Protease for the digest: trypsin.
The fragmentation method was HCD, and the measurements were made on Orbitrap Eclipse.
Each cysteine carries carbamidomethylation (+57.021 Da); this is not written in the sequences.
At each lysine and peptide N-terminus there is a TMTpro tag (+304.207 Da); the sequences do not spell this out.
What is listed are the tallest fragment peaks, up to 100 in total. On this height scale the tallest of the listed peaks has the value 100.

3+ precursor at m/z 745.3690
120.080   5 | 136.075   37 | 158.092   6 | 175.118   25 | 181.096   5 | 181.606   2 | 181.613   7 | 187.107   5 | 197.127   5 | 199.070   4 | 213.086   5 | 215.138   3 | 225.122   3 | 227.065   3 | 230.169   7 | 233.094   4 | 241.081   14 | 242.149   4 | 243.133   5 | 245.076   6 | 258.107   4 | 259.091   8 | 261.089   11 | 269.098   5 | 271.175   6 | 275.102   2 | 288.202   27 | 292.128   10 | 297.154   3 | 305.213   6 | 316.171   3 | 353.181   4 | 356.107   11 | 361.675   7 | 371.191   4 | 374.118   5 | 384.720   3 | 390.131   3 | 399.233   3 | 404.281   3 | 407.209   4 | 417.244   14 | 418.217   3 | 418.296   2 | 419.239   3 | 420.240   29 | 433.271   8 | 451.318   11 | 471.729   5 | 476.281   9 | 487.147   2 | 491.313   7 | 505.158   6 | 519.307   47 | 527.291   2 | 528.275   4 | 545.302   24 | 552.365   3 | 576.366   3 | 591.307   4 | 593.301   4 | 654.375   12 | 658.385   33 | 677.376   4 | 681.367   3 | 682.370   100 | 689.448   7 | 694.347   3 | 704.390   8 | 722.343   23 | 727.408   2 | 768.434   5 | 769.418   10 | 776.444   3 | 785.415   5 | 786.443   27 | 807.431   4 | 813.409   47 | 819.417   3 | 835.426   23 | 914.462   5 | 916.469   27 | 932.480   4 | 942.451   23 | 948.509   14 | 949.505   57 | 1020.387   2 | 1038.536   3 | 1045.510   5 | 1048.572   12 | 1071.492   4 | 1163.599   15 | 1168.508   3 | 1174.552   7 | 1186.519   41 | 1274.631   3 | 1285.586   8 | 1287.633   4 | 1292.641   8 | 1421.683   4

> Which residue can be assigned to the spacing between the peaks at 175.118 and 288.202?
The gap comes to 113.084. The residue that fits is leucine or isoleucine (L/I), residue mass 113.084.

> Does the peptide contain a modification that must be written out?
The answer is no.

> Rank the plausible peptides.
DVYMEEDVYQLQELR
P(correct): 99%

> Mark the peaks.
{"136.075": "imm Y", "158.092": "y1-NH3", "175.118": "y1", "215.138": "int(EL-CO)", "225.122": "int(EL-H2O)", "227.065": "int(ED-H2O)", "233.094": "int(ME-CO)", "241.081": "int(EE-H2O)", "242.149": "int(QL)", "243.133": "int(EL)", "245.076": "int(ED)", "258.107": "int(QE)", "259.091": "int(EE)", "261.089": "int(ME)", "271.175": "y2-NH3", "288.202": "y2", "292.128": "int(YQ)", "305.213": "tag ion", "353.181": "int(LQE-H2O)", "356.107": "int(EED-H2O)", "371.191": "int(LQE)", "374.118": "int(EED)", "384.720": "y6-H2O 2+", "390.131": "int(MEE)", "399.233": "y3-H2O", "417.244": "y3", "420.240": "b1", "491.313": "a2", "505.158": "int(MEED)", "519.307": "b2", "527.291": "y4-H2O", "528.275": "y4-NH3", "545.302": "y4", "654.375": "a3", "658.385": "y5", "682.370": "b3", "768.434": "y6-H2O", "769.418": "y6-NH3", "785.415": "a4", "786.443": "y6", "813.409": "b4", "914.462": "a5", "932.480": "y7-NH3", "942.451": "b5", "949.505": "y7", "1048.572": "y8", "1071.492": "b6", "1163.599": "y9", "1168.508": "b7-H2O", "1186.519": "b7", "1274.631": "y10-H2O", "1285.586": "b8", "1292.641": "y10", "1421.683": "y11"}

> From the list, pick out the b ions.
b1, b2, b3, b4, b5, b6, b7 and b8.

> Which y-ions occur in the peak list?
y1, y2, y3, y4, y5, y6, y7, y8, y9, y10 and y11.